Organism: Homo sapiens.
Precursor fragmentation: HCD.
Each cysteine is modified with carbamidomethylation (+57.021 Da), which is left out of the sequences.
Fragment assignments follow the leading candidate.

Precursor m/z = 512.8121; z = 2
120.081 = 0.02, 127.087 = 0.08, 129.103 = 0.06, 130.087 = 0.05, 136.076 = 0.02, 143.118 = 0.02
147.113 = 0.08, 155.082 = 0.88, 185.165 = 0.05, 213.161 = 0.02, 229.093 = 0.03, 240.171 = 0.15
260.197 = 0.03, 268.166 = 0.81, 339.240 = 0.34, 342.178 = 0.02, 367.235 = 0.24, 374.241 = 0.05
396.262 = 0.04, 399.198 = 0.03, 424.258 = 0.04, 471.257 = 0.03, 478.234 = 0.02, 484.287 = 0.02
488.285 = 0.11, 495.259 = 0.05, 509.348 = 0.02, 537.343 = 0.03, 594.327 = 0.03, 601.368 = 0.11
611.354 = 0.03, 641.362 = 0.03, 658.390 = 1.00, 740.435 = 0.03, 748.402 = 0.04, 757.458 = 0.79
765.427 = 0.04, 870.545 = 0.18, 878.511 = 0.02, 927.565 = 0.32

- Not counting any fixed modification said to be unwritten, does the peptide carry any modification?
  None to report.

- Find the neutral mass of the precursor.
  (m/z − 1.00728) × 2 = 1023.610 Da.

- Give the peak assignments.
  a2 at 127.087 | y1-H2O at 129.103 | y1-NH3 at 130.087 | y1 at 147.113 | b2 at 155.082 | int(IV-CO) at 185.165 | int(IV) at 213.161 | int(NN) at 229.093 | a3 at 240.171 | y2 at 260.197 | b3 at 268.166 | a4 at 339.240 | int(LNN) at 342.178 | b4 at 367.235 | y3 at 374.241 | a5 at 396.262 | int(GLNN) at 399.198 | b5 at 424.258 | y4-NH3 at 471.257 | y4 at 488.285 | a6 at 509.348 | b6 at 537.343 | y5 at 601.368 | y6-NH3 at 641.362 | y6 at 658.390 | y7-NH3 at 740.435 | b8-NH3 at 748.402 | y7 at 757.458 | b8 at 765.427 | y8 at 870.545 | b9 at 878.511 | y9 at 927.565

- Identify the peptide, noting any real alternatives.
  PGIVGLNNIK - confident

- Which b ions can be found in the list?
  b2, b3, b4, b5, b6, b8 and b9.

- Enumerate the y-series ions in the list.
  y1, y2, y3, y4, y5, y6, y7, y8 and y9.

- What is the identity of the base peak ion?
  Ion: y6. m/z: 658.390. Corresponds to the last 6 residues (GLNNIK), charge 1+.